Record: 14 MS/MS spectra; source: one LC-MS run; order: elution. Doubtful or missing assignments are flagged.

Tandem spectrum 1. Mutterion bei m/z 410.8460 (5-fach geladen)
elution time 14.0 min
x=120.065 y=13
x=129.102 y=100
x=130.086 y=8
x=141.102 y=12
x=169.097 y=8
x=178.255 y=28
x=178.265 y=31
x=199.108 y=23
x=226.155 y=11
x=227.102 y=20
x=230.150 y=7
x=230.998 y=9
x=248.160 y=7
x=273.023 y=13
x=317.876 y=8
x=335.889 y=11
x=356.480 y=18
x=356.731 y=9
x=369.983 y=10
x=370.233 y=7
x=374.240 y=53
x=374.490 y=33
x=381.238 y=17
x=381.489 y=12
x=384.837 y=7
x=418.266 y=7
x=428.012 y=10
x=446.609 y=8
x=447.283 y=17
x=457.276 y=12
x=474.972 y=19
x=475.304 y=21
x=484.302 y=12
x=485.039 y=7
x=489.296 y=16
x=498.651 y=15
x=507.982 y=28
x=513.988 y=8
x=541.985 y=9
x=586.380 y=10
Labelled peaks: {"y2": 248.16, "y4": 418.27, "y11++": 586.38, "y13+++": 447.28, "b2": 227.10, "y1-H2O": 129.10, "y1-NH3": 130.09, "y2-H2O": 230.15, "a2": 199.11}
Sequences that fit:
1. PEPTKSAPAPKKGSKKAVTK | 0.90
Molecular formula: C91H160N26O27
Matched intensity: 30%
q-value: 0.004
Observed mass: 2049.194 Da

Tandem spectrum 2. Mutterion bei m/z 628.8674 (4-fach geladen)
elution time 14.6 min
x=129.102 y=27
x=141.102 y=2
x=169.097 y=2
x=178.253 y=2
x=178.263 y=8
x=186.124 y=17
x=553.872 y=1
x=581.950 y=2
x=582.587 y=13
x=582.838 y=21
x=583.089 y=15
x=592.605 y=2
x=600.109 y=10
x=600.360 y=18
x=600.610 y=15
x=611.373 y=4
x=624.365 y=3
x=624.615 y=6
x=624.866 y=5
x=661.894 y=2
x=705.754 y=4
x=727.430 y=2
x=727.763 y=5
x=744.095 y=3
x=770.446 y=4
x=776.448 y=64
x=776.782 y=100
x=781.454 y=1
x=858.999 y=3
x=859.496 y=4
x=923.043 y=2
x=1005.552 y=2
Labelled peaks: {"y8": 1005.55, "y15++": 859.00, "y16++": 923.04, "y19+++": 705.75, "y20+++": 744.10, "y21+++": 776.45, "y21++++": 582.59, "b2": 186.12, "b2-NH3": 169.10, "p-H2O++++": 624.37, "p-NH3++++": 624.62, "y21++++ isotope": 582.84, "y21++++ 2nd isotope": 583.09, "p-NH3++++ isotope": 624.87, "y21+++ isotope": 776.78, "y15++ isotope": 859.50}
Sequences that fit:
1. GKPDAAKKGVVKAEKSKKKKEEE | 0.90
Molecular formula: C109H194N32O35
Matched intensity: 72%
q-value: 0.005
Observed mass: 2511.440 Da

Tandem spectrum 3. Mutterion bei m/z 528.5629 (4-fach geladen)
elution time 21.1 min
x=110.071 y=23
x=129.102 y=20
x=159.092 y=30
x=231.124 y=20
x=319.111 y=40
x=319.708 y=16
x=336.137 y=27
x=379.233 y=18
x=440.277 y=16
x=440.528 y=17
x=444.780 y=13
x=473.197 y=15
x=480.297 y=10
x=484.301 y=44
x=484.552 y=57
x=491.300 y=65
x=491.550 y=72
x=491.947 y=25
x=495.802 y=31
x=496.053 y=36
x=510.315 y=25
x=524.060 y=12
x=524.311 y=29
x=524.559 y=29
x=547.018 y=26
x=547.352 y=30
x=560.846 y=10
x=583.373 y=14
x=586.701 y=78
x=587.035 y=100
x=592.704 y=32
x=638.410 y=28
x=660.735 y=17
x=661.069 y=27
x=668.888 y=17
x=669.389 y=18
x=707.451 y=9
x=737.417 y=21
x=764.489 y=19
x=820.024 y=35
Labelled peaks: {"y2": 336.14, "y3": 473.20, "y11++": 668.89, "y12++": 737.42, "y12+++": 491.95, "b5": 510.32, "b6": 638.41, "b6++": 319.71, "b8++": 444.78, "b13++": 707.45, "b15++": 820.02, "b15+++": 547.02, "b16+++": 592.70, "b7-H2O++": 379.23, "p-H2O++++": 524.06, "p-NH3++++": 524.31, "imm H": 110.07, "imm W": 159.09, "p-NH3++++ isotope": 524.56, "b15+++ isotope": 547.35, "y11++ isotope": 669.39}
Sequences that fit:
1. ARGPKKHLKRVAAPKHWM | 0.90
Molecular formula: C96H159N33O19S
Matched intensity: 41%
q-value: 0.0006
Observed mass: 2110.222 Da

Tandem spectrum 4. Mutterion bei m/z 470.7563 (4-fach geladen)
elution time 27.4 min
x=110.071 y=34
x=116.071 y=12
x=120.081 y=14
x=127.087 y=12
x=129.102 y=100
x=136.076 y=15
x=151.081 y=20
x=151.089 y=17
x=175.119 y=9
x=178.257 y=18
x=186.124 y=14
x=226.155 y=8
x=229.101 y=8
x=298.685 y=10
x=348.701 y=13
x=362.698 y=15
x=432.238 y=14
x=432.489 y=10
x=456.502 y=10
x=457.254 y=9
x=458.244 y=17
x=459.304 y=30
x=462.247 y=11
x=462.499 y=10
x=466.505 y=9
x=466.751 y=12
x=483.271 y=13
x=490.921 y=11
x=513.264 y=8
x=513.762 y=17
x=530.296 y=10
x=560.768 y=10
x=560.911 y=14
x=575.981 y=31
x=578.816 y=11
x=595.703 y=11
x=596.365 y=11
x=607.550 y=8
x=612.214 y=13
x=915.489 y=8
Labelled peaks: {"y1": 175.12, "y4": 459.30, "y5": 596.37, "y5++": 298.69, "y8": 915.49, "y8++": 458.24, "y10++": 578.82, "y13+++": 530.30, "y14+++": 575.98, "y14++++": 432.24, "y15++++": 456.50, "b6++": 362.70, "b8++": 483.27, "y9-H2O++": 513.26, "y9-NH3++": 513.76, "a2": 127.09, "p-NH3++++": 466.51, "internal GK": 186.12, "imm H": 110.07, "imm Y": 136.08, "y14++++ isotope": 432.49, "p-NH3++++ isotope": 466.75}
Sequences that fit:
1. GPHRLYLQMSTHGKVR | 0.90
Molecular formula: C82H134N28O21S
Matched intensity: 51%
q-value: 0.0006
Observed mass: 1878.996 Da

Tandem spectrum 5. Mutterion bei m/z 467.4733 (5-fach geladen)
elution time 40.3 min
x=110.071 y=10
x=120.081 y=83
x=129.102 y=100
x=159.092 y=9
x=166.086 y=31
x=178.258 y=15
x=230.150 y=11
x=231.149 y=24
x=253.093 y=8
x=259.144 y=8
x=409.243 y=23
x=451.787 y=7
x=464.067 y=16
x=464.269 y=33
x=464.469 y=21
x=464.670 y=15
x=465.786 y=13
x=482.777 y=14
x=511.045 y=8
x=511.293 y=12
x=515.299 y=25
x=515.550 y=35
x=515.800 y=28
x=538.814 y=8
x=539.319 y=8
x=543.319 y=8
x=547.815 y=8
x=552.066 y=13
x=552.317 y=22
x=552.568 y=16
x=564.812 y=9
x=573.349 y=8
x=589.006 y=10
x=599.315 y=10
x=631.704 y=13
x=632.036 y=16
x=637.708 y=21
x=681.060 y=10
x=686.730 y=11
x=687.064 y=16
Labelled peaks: {"y1": 166.09, "y5": 599.32, "y9++": 564.81, "y17+++": 686.73, "b2-NH3": 259.14, "p-NH3^5": 464.07, "imm H": 110.07, "imm F": 120.08, "imm W": 159.09, "p-NH3^5 isotope": 464.27, "p-NH3^5 2nd isotope": 464.47, "p-NH3^5 3rd isotope": 464.67, "y17+++ isotope": 687.06}
Sequences that fit:
1. KFPGRQKIHISKKWGFTKF | 0.60
Observed mass: 2332.330 Da

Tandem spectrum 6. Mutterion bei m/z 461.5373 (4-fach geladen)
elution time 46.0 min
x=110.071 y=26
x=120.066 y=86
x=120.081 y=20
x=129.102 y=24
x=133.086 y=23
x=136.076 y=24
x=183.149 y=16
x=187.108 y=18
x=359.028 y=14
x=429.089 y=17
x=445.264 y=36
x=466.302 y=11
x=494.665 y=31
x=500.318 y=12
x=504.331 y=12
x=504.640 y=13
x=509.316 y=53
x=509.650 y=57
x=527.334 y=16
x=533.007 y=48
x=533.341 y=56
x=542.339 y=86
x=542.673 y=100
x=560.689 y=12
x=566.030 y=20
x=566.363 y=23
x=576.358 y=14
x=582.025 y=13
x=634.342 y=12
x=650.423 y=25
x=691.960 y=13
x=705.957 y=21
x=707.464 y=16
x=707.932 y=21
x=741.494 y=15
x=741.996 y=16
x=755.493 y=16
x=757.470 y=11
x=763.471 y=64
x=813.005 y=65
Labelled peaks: {"y1": 120.07, "y15+++": 582.03, "b11++": 650.42, "b12+++": 466.30, "b13++": 755.49, "b14++": 813.01, "b14+++": 542.34, "imm H": 110.07, "b14+++ isotope": 542.67}
Sequences that fit:
1. VPSRVIHIRKLPIDVT | 0.90
Molecular formula: C84H147N25O21
Matched intensity: 36%
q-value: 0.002
Observed mass: 1842.120 Da

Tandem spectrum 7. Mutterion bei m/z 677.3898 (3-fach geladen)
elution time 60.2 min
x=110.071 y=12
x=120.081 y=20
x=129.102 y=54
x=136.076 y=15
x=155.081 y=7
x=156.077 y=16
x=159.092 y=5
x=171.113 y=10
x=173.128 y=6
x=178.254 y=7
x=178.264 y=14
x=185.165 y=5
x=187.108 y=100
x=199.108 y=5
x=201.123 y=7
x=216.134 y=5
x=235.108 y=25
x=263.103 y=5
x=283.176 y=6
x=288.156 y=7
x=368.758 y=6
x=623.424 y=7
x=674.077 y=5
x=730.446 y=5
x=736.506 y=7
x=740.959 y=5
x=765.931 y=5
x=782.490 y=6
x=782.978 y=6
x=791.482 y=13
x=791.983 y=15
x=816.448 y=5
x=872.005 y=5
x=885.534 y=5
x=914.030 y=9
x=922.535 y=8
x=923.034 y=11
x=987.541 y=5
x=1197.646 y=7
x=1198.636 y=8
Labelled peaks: {"y2": 187.11, "y3": 288.16, "b2": 263.10, "b14++": 765.93, "b16++": 872.01, "b17++": 922.54, "a2": 235.11, "internal PGK": 283.18, "internal PGKKLV": 623.42, "imm F": 120.08, "b17++ isotope": 923.03}
Sequences that fit:
1. DFPGKKLVLSSEKTVLTPA | 0.90
Molecular formula: C93H156N22O28
Matched intensity: 42%
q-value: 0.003
Observed mass: 2029.148 Da

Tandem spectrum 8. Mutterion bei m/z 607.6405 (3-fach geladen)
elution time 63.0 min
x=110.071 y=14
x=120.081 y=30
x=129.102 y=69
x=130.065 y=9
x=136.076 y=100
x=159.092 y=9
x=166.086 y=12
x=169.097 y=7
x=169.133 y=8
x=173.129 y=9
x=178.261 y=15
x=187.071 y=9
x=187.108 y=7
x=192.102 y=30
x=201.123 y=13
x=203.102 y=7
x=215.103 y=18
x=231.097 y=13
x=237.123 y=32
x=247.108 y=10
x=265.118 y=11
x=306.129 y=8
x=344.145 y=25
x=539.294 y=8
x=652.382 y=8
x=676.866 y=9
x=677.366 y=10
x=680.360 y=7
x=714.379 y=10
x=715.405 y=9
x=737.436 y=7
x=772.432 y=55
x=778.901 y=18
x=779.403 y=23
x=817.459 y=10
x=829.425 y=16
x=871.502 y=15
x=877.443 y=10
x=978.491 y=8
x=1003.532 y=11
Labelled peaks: {"y3": 306.13, "y6": 680.36, "y12++": 714.38, "y13++": 778.90, "y14++": 829.43, "b2": 265.12, "y2-H2O": 187.07, "b2-H2O": 247.11, "a2": 237.12, "imm F": 120.08, "imm Y": 136.08, "y13++ isotope": 779.40}
Sequences that fit:
1. YTEVTRYLDFKVTEG | 0.90
Molecular formula: C83H125N19O27
Matched intensity: 39%
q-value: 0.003
Observed mass: 1819.900 Da

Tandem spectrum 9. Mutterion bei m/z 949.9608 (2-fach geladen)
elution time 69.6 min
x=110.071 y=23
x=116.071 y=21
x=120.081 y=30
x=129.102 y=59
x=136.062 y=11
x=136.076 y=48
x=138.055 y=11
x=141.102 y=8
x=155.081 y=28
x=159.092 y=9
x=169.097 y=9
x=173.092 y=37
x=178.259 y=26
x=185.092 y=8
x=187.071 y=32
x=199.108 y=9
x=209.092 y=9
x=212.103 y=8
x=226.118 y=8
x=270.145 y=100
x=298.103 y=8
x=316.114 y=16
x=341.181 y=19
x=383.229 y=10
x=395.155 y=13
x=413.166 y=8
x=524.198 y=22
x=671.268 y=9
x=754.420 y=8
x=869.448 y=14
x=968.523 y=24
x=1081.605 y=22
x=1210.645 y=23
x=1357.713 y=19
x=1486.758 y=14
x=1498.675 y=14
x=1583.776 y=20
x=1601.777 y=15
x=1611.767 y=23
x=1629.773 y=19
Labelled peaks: {"y1": 116.07, "y2": 173.09, "y3": 270.15, "y4": 383.23, "y7": 754.42, "y8": 869.45, "y9": 968.52, "y10": 1081.61, "y11": 1210.65, "y12": 1357.71, "y13": 1486.76, "b4": 413.17, "b14": 1629.77, "y2-H2O": 155.08, "b2-H2O": 209.09, "b4-H2O": 395.16, "b5-H2O": 524.20, "b6-H2O": 671.27, "b13-H2O": 1498.68, "b14-H2O": 1611.77, "a2": 199.11, "a14": 1601.78, "internal GE": 187.07, "internal GEE-H2O": 298.10, "internal GEE": 316.11, "imm F": 120.08}
Sequences that fit:
1. EPGEEFEIVDRSQLPGP | 0.99
Molecular formula: C83H127N21O30
Matched intensity: 67%
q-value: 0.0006
Observed mass: 1897.907 Da

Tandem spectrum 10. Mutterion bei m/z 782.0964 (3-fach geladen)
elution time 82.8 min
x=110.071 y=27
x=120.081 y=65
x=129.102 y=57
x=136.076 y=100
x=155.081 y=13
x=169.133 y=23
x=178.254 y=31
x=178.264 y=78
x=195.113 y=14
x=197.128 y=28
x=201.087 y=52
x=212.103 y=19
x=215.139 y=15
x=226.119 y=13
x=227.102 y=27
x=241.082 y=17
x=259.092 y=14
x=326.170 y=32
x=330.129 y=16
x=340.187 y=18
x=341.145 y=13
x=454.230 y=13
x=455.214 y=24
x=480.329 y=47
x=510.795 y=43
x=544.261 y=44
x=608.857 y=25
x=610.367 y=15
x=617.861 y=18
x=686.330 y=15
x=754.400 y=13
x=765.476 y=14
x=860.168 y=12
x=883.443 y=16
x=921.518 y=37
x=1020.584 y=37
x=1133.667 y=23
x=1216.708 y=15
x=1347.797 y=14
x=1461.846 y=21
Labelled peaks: {"y5": 544.26, "y8": 883.44, "b4": 480.33, "b8": 921.52, "b9": 1020.58, "b9++": 510.80, "b10": 1133.67, "b11++": 617.86, "b12": 1347.80, "b13": 1461.85, "y2-H2O": 201.09, "y3-H2O": 330.13, "b11-H2O": 1216.71, "b11-H2O++": 608.86, "internal PVE": 326.17, "internal IPE": 340.19, "internal NPE": 341.15, "internal INPE": 454.23, "internal PVEE": 455.21}
Sequences that fit:
1. RLPIPESQVITINPELPVEEA | 0.90
Molecular formula: C105H174N26O34
Matched intensity: 45%
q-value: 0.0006
Observed mass: 2343.267 Da

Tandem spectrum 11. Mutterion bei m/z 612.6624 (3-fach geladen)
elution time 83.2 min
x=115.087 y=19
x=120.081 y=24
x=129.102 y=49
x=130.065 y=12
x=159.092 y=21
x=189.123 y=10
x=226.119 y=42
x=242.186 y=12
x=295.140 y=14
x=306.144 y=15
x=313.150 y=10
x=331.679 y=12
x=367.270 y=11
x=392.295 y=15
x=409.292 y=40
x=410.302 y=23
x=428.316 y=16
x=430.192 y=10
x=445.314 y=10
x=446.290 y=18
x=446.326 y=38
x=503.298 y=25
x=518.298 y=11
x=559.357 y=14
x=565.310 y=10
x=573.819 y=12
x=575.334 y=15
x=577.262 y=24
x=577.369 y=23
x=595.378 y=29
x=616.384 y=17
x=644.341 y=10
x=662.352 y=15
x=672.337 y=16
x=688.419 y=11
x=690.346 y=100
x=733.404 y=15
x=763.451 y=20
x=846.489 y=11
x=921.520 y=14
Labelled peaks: {"y2": 189.12, "y4": 503.30, "y5": 616.38, "y6": 763.45, "y8": 921.52, "y10++": 573.82, "b4": 430.19, "b5": 577.26, "b6": 690.35, "y10-NH3++": 565.31, "b6-H2O": 672.34, "a6": 662.35, "internal PQS-H2O": 295.14, "internal SAF": 306.14, "internal PQS": 313.15, "internal KEFL": 518.30, "internal FLKW": 575.33, "internal PQSAFL": 644.34, "imm F": 120.08, "imm W": 159.09}
Sequences that fit:
1. GDKEFLPQSAFLKWLG | 0.99
Molecular formula: C88H130N20O23
Matched intensity: 48%
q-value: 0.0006
Observed mass: 1834.965 Da

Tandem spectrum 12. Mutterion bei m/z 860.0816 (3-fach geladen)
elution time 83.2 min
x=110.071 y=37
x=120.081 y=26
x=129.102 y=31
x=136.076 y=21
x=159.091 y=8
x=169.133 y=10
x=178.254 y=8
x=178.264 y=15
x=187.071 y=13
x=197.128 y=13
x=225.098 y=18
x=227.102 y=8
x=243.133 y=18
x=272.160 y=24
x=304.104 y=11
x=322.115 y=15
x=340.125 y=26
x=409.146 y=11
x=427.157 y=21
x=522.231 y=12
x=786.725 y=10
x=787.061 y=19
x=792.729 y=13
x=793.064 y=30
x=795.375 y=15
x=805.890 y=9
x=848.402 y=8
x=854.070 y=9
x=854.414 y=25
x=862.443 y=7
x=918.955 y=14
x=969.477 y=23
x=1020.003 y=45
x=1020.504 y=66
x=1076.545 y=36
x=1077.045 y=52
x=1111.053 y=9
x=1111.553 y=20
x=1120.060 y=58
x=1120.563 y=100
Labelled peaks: {"y7": 795.38, "y16++": 918.96, "y18++": 1020.00, "y19++": 1076.55, "y20++": 1120.06, "y21+++": 792.73, "b3": 340.13, "b4": 427.16, "y20-H2O++": 1111.05, "y20-NH3++": 1111.55, "b3-H2O": 322.12, "b4-H2O": 409.15, "b5-H2O": 522.23, "p-NH3+++": 854.41, "internal SH": 225.10, "internal EI": 243.13, "imm H": 110.07, "imm F": 120.08, "y21+++ isotope": 793.06, "y18++ isotope": 1020.50, "y19++ isotope": 1077.05, "y20++ isotope": 1120.56}
Sequences that fit:
1. DSHSLTTNIMEILRGDFSSANNR | 0.90
Molecular formula: C106H172N34O39S
Matched intensity: 73%
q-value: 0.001
Observed mass: 2577.223 Da

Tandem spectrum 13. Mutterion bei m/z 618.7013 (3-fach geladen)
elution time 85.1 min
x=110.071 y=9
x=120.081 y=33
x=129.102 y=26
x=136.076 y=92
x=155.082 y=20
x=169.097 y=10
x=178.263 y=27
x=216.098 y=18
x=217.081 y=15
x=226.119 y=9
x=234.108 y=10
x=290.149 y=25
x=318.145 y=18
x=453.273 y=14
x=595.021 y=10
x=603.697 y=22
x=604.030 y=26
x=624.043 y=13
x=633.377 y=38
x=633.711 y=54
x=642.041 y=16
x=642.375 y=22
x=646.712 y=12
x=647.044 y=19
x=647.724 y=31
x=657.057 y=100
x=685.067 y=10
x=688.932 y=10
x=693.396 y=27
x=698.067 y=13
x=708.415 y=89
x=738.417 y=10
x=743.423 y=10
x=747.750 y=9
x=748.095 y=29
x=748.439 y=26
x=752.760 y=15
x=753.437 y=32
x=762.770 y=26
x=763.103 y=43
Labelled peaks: {"y2": 234.11, "y16+++": 595.02, "b2": 169.10, "b13++": 688.93, "y2-H2O": 216.10, "y2-NH3": 217.08}
Sequences that fit:
1. APVLKVIVNSLKNMINT | 0.60
Observed mass: 1853.082 Da

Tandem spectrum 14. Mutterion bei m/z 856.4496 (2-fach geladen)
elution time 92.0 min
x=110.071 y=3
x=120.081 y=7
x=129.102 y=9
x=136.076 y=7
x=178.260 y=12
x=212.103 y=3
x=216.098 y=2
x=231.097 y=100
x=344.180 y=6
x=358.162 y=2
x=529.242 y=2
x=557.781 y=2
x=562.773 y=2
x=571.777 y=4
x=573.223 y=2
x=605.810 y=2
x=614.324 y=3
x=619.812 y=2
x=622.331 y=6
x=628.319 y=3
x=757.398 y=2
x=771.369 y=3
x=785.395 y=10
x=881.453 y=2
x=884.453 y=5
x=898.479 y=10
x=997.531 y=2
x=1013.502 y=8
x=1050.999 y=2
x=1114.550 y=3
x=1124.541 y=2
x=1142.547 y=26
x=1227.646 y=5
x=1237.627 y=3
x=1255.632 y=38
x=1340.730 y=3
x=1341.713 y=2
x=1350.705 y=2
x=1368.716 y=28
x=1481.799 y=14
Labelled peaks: {"y2": 231.10, "y3": 344.18, "b2": 216.10, "b6": 622.33, "b7": 785.40, "b8": 898.48, "b9": 1013.50, "b10": 1142.55, "b10++": 571.78, "b11": 1255.63, "b11++": 628.32, "b12": 1368.72, "b13": 1481.80, "b8-NH3": 881.45, "b10-H2O": 1124.54, "b10-H2O++": 562.77, "b11-H2O": 1237.63, "b11-NH3++": 619.81, "b12-H2O": 1350.71, "a7": 757.40, "a10": 1114.55, "internal IDE": 358.16, "internal HYID": 529.24, "imm H": 110.07, "imm Y": 136.08}
Sequences that fit:
1. TNGVIHYIDELLIPD | 0.99
Molecular formula: C78H122N18O25
Matched intensity: 82%
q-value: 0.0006
Observed mass: 1710.885 Da

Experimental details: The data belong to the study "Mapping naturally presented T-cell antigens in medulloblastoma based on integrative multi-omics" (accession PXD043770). The sample was taken from Homo sapiens. Sample conditions: material: brain tumor tissue; clinical group: medulloblastoma; extract: HLA class II immunoprecipitation (Tü39 and L243). Digestion enzyme: none used. Instrument used: Orbitrap Fusion Lumos. Fragmentation used: HCD.